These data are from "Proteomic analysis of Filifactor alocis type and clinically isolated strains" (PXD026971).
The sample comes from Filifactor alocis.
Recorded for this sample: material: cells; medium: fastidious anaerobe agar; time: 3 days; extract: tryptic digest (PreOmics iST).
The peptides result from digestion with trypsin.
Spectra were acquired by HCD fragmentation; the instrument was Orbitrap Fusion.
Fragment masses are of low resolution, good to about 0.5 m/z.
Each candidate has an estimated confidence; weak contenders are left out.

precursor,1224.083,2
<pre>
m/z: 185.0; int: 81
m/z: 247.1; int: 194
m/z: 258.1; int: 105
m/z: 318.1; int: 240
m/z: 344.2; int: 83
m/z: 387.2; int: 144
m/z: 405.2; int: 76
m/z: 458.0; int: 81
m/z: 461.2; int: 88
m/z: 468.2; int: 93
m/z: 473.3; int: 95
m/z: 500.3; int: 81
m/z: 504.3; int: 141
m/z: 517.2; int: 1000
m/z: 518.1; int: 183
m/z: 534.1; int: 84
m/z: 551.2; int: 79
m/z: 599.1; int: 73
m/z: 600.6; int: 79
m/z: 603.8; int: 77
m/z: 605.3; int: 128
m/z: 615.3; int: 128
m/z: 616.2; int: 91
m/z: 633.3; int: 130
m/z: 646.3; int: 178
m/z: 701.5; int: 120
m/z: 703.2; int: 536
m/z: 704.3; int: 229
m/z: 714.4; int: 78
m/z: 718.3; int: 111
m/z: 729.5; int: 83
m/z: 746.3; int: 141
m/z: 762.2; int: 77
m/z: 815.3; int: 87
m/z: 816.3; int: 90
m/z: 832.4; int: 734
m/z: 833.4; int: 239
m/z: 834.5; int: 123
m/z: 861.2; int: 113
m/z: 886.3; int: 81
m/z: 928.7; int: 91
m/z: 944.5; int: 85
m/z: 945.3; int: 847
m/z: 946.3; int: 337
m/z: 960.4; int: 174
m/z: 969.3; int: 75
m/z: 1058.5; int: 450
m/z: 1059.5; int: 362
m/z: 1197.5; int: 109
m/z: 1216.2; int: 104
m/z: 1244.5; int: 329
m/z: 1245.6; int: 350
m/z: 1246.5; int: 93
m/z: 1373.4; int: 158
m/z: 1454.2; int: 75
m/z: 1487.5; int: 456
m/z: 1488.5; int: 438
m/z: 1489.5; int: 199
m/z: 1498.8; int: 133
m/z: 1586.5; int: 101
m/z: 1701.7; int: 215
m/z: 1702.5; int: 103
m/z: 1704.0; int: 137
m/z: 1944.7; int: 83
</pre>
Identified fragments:
- b2, 247.1
- b3, 318.1
- y4-NH3, 500.3
- b5, 504.3
- y4, 517.2
- y4 iso1, 518.1
- a6, 605.3
- b6-H2O, 615.3
- b6, 633.3
- y5, 646.3
- y6, 703.2
- y6 iso1, 704.3
- a7, 718.3
- b7, 746.3
- y7-NH3, 815.3
- y7, 832.4
- b8, 861.2
- y8, 945.3
- y8 iso1, 946.3
- b9, 960.4
- y9, 1058.5
- y9 iso1, 1059.5
- y10, 1244.5
- y11, 1373.4
- y12, 1487.5
- y12 iso1, 1488.5
- y13, 1586.5
- y14, 1701.7
- y14 iso1, 1702.5
Sequence: VFAADEIDVNEWIIEGEPNMR [confident, 99%]
Modifications: none | Theoretical neutral mass: 2446.1475 Da | Matched intensity: 69% | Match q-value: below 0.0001 | Source protein: 2,4-diaminopentanoate dehydrogenase C-terminal domain-containing protein (HMPREF0389_01077, D6GQV1) | Organism: Filifactor alocis | Observed mass: 2446.151 Da | Residues the ladder does not order: V1-F2, A4-D5, P18-R21